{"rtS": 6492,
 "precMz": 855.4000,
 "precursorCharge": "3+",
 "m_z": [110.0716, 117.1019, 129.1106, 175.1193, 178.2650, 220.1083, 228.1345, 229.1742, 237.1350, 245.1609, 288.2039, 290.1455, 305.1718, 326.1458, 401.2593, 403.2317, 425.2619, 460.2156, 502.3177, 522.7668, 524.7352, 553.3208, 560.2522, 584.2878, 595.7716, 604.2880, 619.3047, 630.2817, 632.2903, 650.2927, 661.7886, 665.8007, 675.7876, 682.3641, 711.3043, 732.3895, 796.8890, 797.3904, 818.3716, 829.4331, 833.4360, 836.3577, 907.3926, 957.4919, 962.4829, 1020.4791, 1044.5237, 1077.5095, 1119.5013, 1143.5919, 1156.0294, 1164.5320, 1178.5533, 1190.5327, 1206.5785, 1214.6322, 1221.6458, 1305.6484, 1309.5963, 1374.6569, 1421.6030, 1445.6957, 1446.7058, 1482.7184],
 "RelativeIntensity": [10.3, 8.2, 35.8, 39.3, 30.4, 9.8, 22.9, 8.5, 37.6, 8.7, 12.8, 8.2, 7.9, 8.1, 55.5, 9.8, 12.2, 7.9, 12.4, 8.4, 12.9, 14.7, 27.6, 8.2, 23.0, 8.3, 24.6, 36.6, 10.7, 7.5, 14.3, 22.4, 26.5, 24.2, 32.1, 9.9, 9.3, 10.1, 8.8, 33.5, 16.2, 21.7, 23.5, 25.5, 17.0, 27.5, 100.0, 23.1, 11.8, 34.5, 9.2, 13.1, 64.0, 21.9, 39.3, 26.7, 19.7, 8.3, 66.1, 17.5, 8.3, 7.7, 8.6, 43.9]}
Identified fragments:
mz,ion
175.12,y1+
288.20,y2+
425.26,y3+
553.32,y4+
682.36,y5+
829.43,y6+
957.49,y7+
1044.52,y8+
522.77,y8++
1143.59,y9+
1214.63,y10+
1374.66,y11+
1445.70,y12+
1164.53,y20++
237.14,b2+
632.29,b6+
818.37,b7+
460.22,b8++
524.74,b9++
1119.50,b10+
560.25,b10++
1190.53,b11+
595.77,b11++
675.79,b12++
1421.60,b13+
711.30,b13++
1156.03,y20-NH3++
110.07,imm. H
1446.71,y12+ iso1
Sequence: VHNSGHWTEAAC(cam)AVSQFEQHIR [99%]
Mods: carbamidomethylation on C12
Molecular formula: C110H162N36O34S
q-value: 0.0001
Order not shown by the fragments: V1-H2, N3-H6

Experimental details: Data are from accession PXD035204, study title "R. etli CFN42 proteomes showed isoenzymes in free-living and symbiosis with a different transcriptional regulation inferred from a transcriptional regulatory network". The sample under study is from Rhizobium etli CFN 42. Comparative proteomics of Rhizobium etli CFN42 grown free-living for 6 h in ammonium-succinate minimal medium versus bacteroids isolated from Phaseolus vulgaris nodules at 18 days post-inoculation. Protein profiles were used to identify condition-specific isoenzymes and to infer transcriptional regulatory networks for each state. Experimental condition: strain: CFN42; material: free-living cells; setting: free-living culture; time: 6 h growth; medium: minimal medium with ammonium chloride and succinate. Proteolysis: trypsin. Acquired on LTQ with HCD.